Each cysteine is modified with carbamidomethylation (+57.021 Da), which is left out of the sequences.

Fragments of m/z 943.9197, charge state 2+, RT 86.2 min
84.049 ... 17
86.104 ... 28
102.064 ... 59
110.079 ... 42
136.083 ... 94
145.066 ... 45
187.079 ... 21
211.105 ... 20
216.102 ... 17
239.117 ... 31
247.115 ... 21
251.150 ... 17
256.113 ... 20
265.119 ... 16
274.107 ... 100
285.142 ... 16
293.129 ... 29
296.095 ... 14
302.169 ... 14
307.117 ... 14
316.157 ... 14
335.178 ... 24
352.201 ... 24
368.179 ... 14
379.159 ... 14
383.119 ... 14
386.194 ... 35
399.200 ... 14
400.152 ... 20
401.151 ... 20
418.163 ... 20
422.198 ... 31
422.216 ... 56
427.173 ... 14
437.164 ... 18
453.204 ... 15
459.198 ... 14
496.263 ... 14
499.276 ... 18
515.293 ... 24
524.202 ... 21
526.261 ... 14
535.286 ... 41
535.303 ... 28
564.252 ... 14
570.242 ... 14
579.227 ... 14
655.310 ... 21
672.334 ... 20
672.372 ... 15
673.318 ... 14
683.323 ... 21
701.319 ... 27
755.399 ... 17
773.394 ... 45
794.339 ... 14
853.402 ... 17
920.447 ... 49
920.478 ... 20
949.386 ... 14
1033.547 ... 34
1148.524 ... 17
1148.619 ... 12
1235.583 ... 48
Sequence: SGEYSQSDIFTHISGMK
How sure: very strong, 99%
Modified residues: none | Share of listed intensity explained: 35% | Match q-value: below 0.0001 | Measured neutral mass: 1885.825 Da
Labelled peaks: 145.07 is b(2), 274.11 is b(3), 335.18 is y(3), 352.20 is internal THI, 379.16 is internal YSQ, 422.20 is y(4), 437.16 is b(4), 524.20 is b(5), 535.29 is y(5), 655.31 is y(6)-NH3, 672.33 is y(6), 673.32 is y(12)-H2O 2+, 755.40 is y(7)-H2O, 773.39 is y(7), 920.48 is y(8), 949.39 is b(9)-H2O, 1033.55 is y(9), 1148.62 is y(10), 1235.58 is y(11)

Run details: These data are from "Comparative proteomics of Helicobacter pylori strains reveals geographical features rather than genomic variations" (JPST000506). Sample details: organism: Helicobacter pylori. Protein cleavage by trypsin.